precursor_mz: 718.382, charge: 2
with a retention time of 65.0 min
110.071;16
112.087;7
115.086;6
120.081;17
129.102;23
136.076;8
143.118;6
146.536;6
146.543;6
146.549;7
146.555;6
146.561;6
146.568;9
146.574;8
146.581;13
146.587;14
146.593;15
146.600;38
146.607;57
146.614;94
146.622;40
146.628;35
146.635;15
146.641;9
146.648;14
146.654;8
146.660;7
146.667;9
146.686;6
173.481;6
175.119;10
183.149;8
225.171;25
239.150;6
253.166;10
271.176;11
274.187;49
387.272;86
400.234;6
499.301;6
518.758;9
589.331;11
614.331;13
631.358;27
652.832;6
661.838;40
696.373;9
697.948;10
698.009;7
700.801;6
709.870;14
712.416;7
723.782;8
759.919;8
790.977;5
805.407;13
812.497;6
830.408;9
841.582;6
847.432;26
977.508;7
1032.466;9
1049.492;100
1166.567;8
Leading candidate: RLFVDTDSDVRL [probable]
PTMs: none | Elemental formula: C62H102N18O21 | Theoretical neutral mass: 1434.7467 Da | Explained intensity: 35% | Cleavages seen: 5 of 11 | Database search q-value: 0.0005 | Precursor neutral mass: 1434.749 Da | Order not shown by the fragments: R1-L2, F3-D5, T6-D7, S8-D9, V10-R11
Assignments: [(387.272, "y(3)"), (589.331, "y(5)"), (805.407, "y(7)"), (1166.567, "y(10)"), (631.358, "b(5)"), (847.432, "b(7)"), (1049.492, "b(9)"), (652.832, "b(11)^2"), (271.176, "y(2)-NH3"), (253.166, "b(2)-NH3"), (400.234, "b(3)-NH3"), (499.301, "b(4)-NH3"), (614.331, "b(5)-NH3"), (830.408, "b(7)-NH3"), (1032.466, "b(9)-NH3"), (709.870, "precursor-NH3^2"), (112.087, "Imm-R-NH3"), (120.081, "Imm-F")]

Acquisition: The sample analysed here came from Homo sapiens. The sample: run type: fraction series; strain: SK-N-MC expressing HLA-A*02:01; material: cells; health: Ewing sarcoma; treatment: interferon gamma; dose: 100 IU/mL; time: 24 h; extract: HLA class I peptides (bb7.2 immunoprecipitation); fraction: 4. Take into account that no protease digestion was applied to these peptides. Instrument and fragmentation method: Orbitrap Fusion, HCD.